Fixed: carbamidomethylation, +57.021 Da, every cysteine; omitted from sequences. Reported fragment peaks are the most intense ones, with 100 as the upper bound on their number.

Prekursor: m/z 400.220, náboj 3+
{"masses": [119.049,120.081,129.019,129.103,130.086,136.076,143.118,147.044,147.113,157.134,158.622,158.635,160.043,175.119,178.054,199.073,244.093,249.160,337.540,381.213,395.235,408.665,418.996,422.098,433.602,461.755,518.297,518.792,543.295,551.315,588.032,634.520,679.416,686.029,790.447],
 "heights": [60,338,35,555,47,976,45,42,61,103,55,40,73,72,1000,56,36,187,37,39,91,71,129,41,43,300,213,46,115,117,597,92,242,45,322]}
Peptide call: YLDQKGISFK [very strong]
Molecular formula: C56H87N13O16
Explained intensity: 56%
Bonds covered: 6 of 9
Source protein: ATP phosphoribosyltransferase (hisG, Q8X8T4)
Location: 138-147
Species: Escherichia coli
Assigned peaks: [(136.08, "Y immonium"), (129.10, "y1-H2O"), (120.08, "F immonium"), (790.45, "y7-NH3"), (461.76, "y8 2+"), (679.42, "y6"), (518.30, "y9 2+"), (249.16, "a2"), (551.32, "y5"), (395.24, "y7-H2O 2+"), (147.11, "y1"), (130.09, "y1-NH3"), (381.21, "y3"), (244.09, "int DQ")]

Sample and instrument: Sample species: Escherichia coli. Experimental condition: strain: chi1488 (minicell-producing); material: minicells (cell poles); extract: anti-GFP pull-down of MS2-GFP-bound RNA, on-bead tryptic digest. The digest was prepared with trypsin. The mass spectrometer was Q Exactive Plus. Note that fragments of known charge are reported as if singly charged.